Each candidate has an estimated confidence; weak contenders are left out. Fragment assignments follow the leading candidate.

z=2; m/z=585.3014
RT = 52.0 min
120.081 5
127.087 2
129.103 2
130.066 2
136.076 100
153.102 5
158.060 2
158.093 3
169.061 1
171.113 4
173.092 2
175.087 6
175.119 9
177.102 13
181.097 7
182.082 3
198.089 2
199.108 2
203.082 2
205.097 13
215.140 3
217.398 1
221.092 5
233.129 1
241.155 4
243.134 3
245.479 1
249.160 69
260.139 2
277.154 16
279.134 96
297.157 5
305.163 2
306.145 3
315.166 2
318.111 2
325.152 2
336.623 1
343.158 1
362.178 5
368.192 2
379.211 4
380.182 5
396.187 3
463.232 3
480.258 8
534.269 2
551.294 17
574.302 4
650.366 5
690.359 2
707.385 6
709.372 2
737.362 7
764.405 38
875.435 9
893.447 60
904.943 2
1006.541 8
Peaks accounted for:
* 175.119 = y1+
* 379.211 = y3+
* 480.258 = y4+
* 551.294 = y5+
* 650.366 = y6+
* 707.385 = y7+
* 764.405 = y8+
* 893.447 = y9+
* 1006.541 = y10+
* 277.154 = b2+
* 690.359 = b7+
* 158.093 = y1-NH3+
* 305.163 = y2-NH3+
* 362.178 = y3-NH3+
* 463.232 = y4-NH3+
* 534.269 = y5-NH3+
* 875.435 = y9-H2O+
* 249.160 = a2+
* 171.113 = int(VA)
* 173.092 = int(AT)
* 177.102 = int(GF-CO)
* 205.097 = int(GF)
* 215.140 = int(LE-CO)
* 243.134 = int(LE)
* 306.145 = int(TGF)
* 120.081 = immonium F
* 136.076 = immonium Y
First choice: YLEGGVATGFR
P(correct): 0.99
Molecular formula: C53H80N14O16
Theoretical neutral mass: 1168.5877 Da
Error: +0.5 ppm
Intensity explained: 69%
Bonds covered: 9 of 10

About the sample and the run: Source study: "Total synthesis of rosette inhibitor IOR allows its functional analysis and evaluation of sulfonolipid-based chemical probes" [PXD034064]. Proteins were subjected to digestion with trypsin.